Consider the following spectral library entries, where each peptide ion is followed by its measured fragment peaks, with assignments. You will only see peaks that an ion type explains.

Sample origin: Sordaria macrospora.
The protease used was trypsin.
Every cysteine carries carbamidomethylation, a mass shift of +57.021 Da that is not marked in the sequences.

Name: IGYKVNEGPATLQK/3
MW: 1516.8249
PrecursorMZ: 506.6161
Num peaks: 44
127.087 4 int GP-CO
129.102 100 y1-H2O
130.086 10 y1-NH3
136.076 25 imm Y
143.117 10 a2
147.113 20 y1
155.082 5 int GP
169.097 4 int PA
171.112 16 b2
187.144 3 int TL-CO
215.139 3 int TL
242.150 7 int LQ
244.093 3 int NE
252.134 7 int PAT-H2O
257.161 12 y2-H2O
258.144 18 y2-NH3
270.144 9 int PAT
275.171 15 y2
292.166 8 int YK
329.199 16 y6²⁺
349.189 5 int GYK
383.230 3 int PATL
388.254 16 y3
391.233 3 int YKV
448.256 26 int GYKV
462.275 3 b4
489.303 29 y4
543.326 6 b5-H2O
560.338 34 y5
657.393 52 y6
675.378 6 b6
694.360 7 y13-NH3²⁺
714.414 51 y7
804.422 5 b7
825.441 9 y8-H2O
843.453 15 y8
861.441 10 b8
940.474 9 b9-H2O
957.499 67 y9
1038.551 7 y10-H2O
1039.530 6 y10-NH3
1056.569 45 y10
1130.574 4 b11
1404.745 38 y13
P(correct): 99%

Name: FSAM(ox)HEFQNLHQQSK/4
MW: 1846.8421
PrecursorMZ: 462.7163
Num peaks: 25
130.086 19 y1-NH3
147.112 21 y1
207.113 38 a2
234.143 15 y2
235.108 5 b2
344.194 9 y3-H2O
345.176 9 y3-NH3
362.203 9 y3
443.172 5 int SAM(ox)H
472.248 17 y4-H2O
473.237 31 y4-NH3
490.264 25 y4
514.912 6 y12³⁺
609.317 5 y5-H2O
621.298 12 y10-NH3²⁺
627.321 96 y5
655.279 6 b6-CH4SO
740.390 19 y6
854.444 18 y7
1129.556 11 y9
1258.607 24 y10
1378.645 12 y11-NH3
1395.680 100 y11
1549.745 22 y13-CH4SO
1636.775 37 y14-CH4SO
P(correct): 99%

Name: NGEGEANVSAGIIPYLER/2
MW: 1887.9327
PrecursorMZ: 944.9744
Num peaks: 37
136.074 3 imm Y
172.072 8 b2
175.119 13 y1
186.088 2 int AN
187.071 6 int GE
258.109 2 int GEA
284.086 2 b3-NH3
301.115 10 b3
304.160 4 y2
341.107 2 b4-NH3
417.244 2 y3
469.166 3 b5-H2O
470.151 4 b5-NH3
487.171 2 b5
540.202 2 b6-H2O
541.189 8 b6-NH3
558.212 2 b6
654.242 2 b7-H2O
655.230 8 b7-NH3
660.329 7 y5-NH3
672.258 2 b7
677.361 100 y5
754.299 13 b8-NH3
771.322 9 b8
790.444 29 y6
840.338 2 b9-H2O
903.522 4 y7
911.384 2 b10-H2O
960.553 43 y8
1031.590 27 y9
1101.599 2 y10-NH3
1118.619 96 y10
1217.702 11 y11
1331.731 26 y12
1402.764 20 y13
1403.767 26 y13 M+1
1588.809 2 y15
P(correct): 99%

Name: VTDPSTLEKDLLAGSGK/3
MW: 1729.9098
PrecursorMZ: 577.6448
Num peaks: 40
129.102 13 y1-H2O
130.086 4 y1-NH3
147.113 7 y1
167.081 2 int PS-H2O
171.076 3 int ST-H2O
173.128 46 a2
183.113 12 b2-H2O
185.092 12 int PS
186.123 4 y2-H2O
189.087 4 int ST
201.123 29 b2
204.134 11 y2
217.082 5 int TD
268.129 10 int PST-H2O
286.139 6 int PST
291.166 8 y3
298.140 11 b3-H2O
316.150 2 b3
348.187 23 y4
401.165 3 int TDPS
419.224 29 y5
528.264 6 int PSTLE
532.309 12 y6
565.819 2 y11²⁺
607.339 3 y12-H2O²⁺
616.347 10 y12²⁺
645.392 11 y7
659.866 10 y13²⁺
708.391 100 y14²⁺
756.897 4 y15-H2O²⁺
760.419 24 y8
765.905 25 y15²⁺
816.428 19 y16²⁺
888.509 29 y9
1017.554 40 y10
1130.640 24 y11
1231.690 14 y12
1318.721 9 y13
1397.755 14 y14-H2O
1415.767 3 y14
P(correct): 99%

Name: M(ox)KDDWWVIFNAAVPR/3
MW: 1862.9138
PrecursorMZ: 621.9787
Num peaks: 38
158.092 2 y1-NH3
159.091 36 imm W
175.119 10 y1
186.087 4 int NA
212.139 2 b2-CH4SO
233.164 7 int IF-CO
255.145 19 y2-NH3
257.124 5 int NAA
258.159 4 int WV-CO
261.160 5 int IF
262.118 11 int FN
272.172 36 y2
276.136 3 b2
286.156 2 int WV
333.155 6 int FNA
354.214 2 y3-NH3
371.240 18 y3
373.165 6 int WW
375.203 3 int IFN
391.162 4 b3
404.192 3 int FNAA
417.140 5 int DDW
442.277 49 y4
506.188 7 b4
513.313 44 y5
610.334 10 y6-NH3
627.355 84 y6
664.279 2 a5
692.270 20 b5
757.398 18 y7-NH3
774.426 100 y7
814.352 3 b6-CH4SO
850.354 13 a6
870.482 12 y8-NH3
878.350 54 b6
887.511 62 y8
977.417 44 b7
986.573 7 y9
P(correct): 99%